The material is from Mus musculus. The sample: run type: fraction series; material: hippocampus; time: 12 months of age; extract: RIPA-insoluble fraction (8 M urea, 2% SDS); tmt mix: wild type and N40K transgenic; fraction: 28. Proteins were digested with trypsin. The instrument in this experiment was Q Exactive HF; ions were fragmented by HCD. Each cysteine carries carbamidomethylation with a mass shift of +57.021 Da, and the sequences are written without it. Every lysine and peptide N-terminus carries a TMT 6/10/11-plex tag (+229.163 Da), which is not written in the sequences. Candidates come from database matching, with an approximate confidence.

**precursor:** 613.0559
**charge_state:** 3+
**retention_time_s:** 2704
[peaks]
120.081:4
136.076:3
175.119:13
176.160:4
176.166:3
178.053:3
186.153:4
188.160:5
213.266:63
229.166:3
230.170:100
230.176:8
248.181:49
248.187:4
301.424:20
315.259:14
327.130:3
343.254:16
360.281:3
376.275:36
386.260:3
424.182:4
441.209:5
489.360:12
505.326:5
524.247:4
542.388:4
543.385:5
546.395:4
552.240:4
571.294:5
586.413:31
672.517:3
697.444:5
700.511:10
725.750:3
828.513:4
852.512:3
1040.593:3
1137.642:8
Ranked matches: {"LKPPDNQPLK": "confident"}
Modified residues: only the fixed ones | Calculated mass: 1836.1442 Da | Matched intensity: 53% | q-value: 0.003 | Residues whose order the peaks leave open: P4-D5, N6-Q7
Peak assignments: cleaved tag 230.170, a1 315.259, internal PDN 327.130, b1 343.254, y1 376.275, internal PPDN 424.182, y2 489.360, b5^2 505.326, internal PPDNQ 552.240, y3 586.413, a2 672.517, y4-17 697.444, b2 700.511, y5 828.513, y7 1040.593, y8 1137.642